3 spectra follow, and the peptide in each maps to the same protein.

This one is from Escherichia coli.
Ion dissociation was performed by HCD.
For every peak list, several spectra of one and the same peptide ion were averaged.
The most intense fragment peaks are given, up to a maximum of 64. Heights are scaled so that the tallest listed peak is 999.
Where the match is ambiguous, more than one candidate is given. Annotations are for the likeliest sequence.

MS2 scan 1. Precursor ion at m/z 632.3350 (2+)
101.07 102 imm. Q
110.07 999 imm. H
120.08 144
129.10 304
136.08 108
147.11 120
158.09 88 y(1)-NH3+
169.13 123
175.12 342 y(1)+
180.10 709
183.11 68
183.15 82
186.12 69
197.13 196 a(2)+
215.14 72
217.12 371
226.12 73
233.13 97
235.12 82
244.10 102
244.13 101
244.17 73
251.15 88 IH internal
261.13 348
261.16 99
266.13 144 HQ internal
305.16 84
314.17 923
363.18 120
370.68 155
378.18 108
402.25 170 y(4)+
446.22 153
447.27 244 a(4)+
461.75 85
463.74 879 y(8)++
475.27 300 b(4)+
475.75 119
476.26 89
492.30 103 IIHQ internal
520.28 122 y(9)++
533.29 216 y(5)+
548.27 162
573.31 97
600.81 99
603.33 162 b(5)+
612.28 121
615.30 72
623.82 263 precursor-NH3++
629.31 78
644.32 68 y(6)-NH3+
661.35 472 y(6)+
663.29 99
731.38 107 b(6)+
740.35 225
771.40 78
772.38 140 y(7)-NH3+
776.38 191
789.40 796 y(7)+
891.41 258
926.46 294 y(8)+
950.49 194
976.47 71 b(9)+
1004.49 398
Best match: E(-18.01)IIHQQMGGLR
Estimated confidence: almost certain

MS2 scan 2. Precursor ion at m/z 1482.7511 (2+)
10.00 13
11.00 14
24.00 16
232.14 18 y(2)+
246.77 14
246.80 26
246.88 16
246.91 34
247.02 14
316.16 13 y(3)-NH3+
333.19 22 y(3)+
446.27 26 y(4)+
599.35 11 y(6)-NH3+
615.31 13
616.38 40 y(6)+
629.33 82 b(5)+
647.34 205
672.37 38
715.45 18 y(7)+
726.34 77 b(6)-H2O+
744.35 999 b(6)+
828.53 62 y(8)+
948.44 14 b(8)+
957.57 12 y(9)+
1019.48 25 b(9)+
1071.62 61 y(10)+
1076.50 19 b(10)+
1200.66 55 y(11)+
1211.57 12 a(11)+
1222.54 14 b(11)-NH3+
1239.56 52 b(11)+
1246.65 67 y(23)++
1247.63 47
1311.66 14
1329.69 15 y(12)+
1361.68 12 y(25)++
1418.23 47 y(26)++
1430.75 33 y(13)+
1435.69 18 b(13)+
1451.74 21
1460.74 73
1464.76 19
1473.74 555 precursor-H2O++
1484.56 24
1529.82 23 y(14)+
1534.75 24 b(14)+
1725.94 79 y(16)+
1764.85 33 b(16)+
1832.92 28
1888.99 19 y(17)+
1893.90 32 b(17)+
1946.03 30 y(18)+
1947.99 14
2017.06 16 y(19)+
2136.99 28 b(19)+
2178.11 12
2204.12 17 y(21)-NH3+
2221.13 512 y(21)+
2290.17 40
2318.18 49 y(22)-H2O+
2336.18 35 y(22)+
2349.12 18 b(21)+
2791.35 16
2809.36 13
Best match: ELTERN(+0.98)GFAGYPVVTEENELVGIITGR
Estimated confidence: almost certain

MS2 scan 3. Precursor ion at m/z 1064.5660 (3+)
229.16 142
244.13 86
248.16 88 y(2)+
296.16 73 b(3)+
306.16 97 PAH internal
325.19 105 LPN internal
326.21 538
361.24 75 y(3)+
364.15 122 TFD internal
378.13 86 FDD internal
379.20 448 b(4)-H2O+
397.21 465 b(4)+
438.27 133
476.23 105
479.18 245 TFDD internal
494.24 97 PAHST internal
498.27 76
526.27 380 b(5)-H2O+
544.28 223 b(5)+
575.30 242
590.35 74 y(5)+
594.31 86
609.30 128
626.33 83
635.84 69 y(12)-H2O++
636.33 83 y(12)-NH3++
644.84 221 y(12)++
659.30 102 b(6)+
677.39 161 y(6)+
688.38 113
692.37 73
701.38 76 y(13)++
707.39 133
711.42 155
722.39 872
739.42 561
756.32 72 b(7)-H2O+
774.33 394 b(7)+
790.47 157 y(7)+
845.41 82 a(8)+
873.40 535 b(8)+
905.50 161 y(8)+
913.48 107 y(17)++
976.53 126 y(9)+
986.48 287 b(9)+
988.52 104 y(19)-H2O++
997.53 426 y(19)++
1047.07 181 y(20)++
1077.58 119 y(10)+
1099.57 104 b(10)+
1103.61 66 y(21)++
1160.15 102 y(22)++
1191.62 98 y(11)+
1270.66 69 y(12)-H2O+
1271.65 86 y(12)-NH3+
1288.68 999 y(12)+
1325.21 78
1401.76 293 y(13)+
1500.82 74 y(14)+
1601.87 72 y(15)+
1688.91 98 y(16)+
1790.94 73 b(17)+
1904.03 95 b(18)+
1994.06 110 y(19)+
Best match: E(-18.01)ALTFDDVLLVPAHSTVLPNTADLSTQLTK
Estimated confidence: almost certain

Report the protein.
Inosine-5'-monophosphate dehydrogenase (guaB, P0ADG7).

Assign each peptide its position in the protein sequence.
EALTFDDVLLVPAHSTVLPNTADLSTQLTK (7-36), ELTERNGFAGYPVVTEENELVGIITGR (111-137), EIIHQQMGGLR (429-439).

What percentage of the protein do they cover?
Sequence coverage: 68/488 residues, 14%.